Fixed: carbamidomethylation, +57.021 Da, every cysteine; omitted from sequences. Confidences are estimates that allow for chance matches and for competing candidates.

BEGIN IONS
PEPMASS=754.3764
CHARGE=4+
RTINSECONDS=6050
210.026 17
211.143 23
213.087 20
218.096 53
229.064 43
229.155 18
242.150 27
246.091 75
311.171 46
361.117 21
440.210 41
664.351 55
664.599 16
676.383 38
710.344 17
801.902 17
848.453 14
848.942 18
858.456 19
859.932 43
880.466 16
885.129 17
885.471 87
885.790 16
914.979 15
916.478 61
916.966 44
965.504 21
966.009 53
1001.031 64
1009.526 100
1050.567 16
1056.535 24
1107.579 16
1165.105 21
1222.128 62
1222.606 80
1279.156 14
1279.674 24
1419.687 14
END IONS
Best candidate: NMDPLNDNVATLLHQSSDRFVAELWK picked at isotope +1
Match confidence: 85%
Not ruled out: something else, 15%
Modifications: none; Molecular formula: C132H205N37O42S; Calculated monoisotopic mass: 3012.4764 Da; Source protein: Myosin-10 (MYH10, P35580); Location: 595-620; Organism: Homo sapiens
Fragment assignments: 885.471 y23+++ isotope | 246.091 b2 | 1001.031 y17++ | 1222.128 y21++ | 966.009 y16++ isotope | 218.096 a2 | 229.064 b2-NH3 | 440.210 DPLN internal | 1165.105 y20++ | 965.504 y16++ | 361.117 b3 | 858.456 y14++ | 885.129 y23+++ | 801.902 y13++ | 1050.567 y18++ | 1107.579 y19++ | 914.979 y15++

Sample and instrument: The specimen is from Homo sapiens. Recorded for this sample: material: lung tissue; clinical group: adjacent non-malignant lung tissue; method: nanoLC-MS/MS, Q Exactive Plus, data-dependent, label-free. Digestion enzyme: trypsin. Fragmentation type: HCD.